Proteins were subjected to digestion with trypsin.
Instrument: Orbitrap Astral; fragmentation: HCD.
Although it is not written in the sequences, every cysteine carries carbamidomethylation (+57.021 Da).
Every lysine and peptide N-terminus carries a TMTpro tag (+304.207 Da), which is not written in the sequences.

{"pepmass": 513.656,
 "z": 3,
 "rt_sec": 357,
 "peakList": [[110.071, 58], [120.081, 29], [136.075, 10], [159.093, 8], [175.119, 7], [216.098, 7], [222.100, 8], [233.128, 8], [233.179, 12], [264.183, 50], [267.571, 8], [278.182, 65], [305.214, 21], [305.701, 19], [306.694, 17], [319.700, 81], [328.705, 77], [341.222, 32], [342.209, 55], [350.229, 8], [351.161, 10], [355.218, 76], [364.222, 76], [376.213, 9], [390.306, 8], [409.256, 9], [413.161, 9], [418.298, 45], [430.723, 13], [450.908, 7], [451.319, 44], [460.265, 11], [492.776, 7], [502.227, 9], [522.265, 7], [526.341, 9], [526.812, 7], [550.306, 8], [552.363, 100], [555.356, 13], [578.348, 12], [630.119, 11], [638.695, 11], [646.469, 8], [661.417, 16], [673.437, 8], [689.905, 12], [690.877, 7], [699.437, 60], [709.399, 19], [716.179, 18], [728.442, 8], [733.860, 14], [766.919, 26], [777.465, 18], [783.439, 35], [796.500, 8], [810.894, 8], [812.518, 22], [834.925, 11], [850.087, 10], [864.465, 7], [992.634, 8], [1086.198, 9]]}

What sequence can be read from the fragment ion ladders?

A precursor at m/z 513.656 with charge 3+ means a neutral mass of 1537.946 Da.

The y-ion series, read from the C-terminus, with a start of 19.018 (water plus a proton):
y1 451.319: +432.301 = K(+304.21)
y2 552.363: +101.044 = T
y3 699.437: +147.074 = F
y4 812.518: +113.081 = L/I
Step from the final y ion to the whole peptide (MH+): 726.44 = residues not identified by this step

b series, reading in from the N-terminus, initial value a proton (1.007):
b1 418.298: +417.291 = L/I with the terminal +304.21
b2 555.356: +137.058 = H

Given the precursor mass, the b ion at 555.356 and the y ion at 812.518 break bonds that are 172.09 apart: a gap (could be A + T, in either order)

Partial sequence: LH<gap 172.09>LFTK. Read L as L or I.

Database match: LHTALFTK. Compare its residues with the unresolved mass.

The gap of 172.09 is TA, calculated 172.085.
Its calculated mass is 1537.948 Da, and the precursor gives 1537.946.

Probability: 99%
Ions assigned:
y2: 552.363
b3-H2O(2+): 319.700
b3(2+): 328.705
b4(2+): 364.222
b4-H2O(2+): 355.218
b2(2+): 278.182
y3: 699.437
imm H: 110.071
b1: 418.298
y1: 451.319
y3-H2O(2+): 341.222
imm F: 120.081
y4: 812.518
cleaved tag: 305.214
b2: 555.356
a1: 390.306